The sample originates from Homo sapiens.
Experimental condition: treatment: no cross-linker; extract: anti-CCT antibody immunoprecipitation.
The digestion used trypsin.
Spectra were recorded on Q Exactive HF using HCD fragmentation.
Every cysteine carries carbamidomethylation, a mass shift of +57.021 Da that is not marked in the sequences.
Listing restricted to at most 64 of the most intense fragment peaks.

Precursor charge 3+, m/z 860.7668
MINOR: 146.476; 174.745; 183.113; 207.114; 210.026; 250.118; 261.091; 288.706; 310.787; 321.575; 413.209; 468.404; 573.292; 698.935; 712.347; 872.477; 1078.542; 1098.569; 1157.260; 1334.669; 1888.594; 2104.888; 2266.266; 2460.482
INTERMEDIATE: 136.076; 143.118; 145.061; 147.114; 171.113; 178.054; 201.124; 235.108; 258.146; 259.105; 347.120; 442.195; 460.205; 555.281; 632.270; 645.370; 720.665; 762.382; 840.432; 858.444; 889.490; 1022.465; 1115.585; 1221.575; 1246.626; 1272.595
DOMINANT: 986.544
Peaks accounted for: 147.11 (y1) | 645.37 (y5) | 889.49 (y7) | 986.54 (y8) | 1115.59 (y9) | 1246.63 (y10) | 171.11 (b2) | 258.15 (b3) | 460.21 (b5) | 573.29 (b6) | 1221.58 (b12) | 1334.67 (b13) | 1098.57 (y9-NH3) | 442.20 (b5-H2O) | 555.28 (b6-H2O) | 143.12 (a2) | 145.06 (int. GS) | 259.11 (int. SGN) | 261.09 (int. ME) | 347.12 (int. GSSD) | 712.35 (int. PPFQNQ) | 136.08 (imm(Y))
Interpretation: LGSSDILNYSGNLMEPPFQNQKK
Conf.: 99%
Modifications: none
Elemental formula: C113H178N30O37S
Theoretical neutral mass: 2579.2690 Da
Explained intensity: 63%
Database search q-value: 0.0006
Species: Homo sapiens
Neutral mass: 2579.279 Da
Residues whose order the peaks leave open: L1-G2, S4-D5, L7-N12, P17-F18, Q19-K22